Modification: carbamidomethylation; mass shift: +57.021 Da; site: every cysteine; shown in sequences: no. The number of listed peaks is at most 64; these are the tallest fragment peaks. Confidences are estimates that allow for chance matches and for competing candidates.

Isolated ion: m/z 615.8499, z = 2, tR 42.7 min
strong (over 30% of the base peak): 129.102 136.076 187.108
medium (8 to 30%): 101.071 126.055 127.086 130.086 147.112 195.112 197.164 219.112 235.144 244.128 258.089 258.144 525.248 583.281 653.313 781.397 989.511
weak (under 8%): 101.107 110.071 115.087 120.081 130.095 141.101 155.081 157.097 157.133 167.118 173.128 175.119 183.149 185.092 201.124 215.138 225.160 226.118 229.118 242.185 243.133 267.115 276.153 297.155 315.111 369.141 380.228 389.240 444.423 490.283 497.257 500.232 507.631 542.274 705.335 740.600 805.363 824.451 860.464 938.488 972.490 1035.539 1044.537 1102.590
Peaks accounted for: y1 +K at 147.112 | y2 +E at 276.153 | y3 +L at 389.240 | y4 +T at 490.283 | y7 +EQL at 860.464 | y8 +E at 989.511 | y9 +I at 1102.590 | b2 +KI at 242.185 | y1-H2O at 129.102 | y1-NH3 at 130.086 | y2-H2O at 258.144 | y8-NH3 at 972.490 | b2-NH3 at 225.160 | b7-H2O at 824.451 | a1 at 101.107 | imm Q at 101.071
Call: KIEEQLTLEK - confident, 99%
Molecular formula: C54H95N13O19; Error: -1.2 ppm; Explained intensity: 38%; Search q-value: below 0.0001; Order taken from the database: E4-L6

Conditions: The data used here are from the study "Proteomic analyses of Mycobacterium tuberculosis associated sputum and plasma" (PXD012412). The study covers Mycobacterium tuberculosis and Homo sapiens. Conditions of this sample: extract: FASP tryptic digest. Protease for the digest: trypsin. Instrument: Q Exactive; fragmentation: HCD.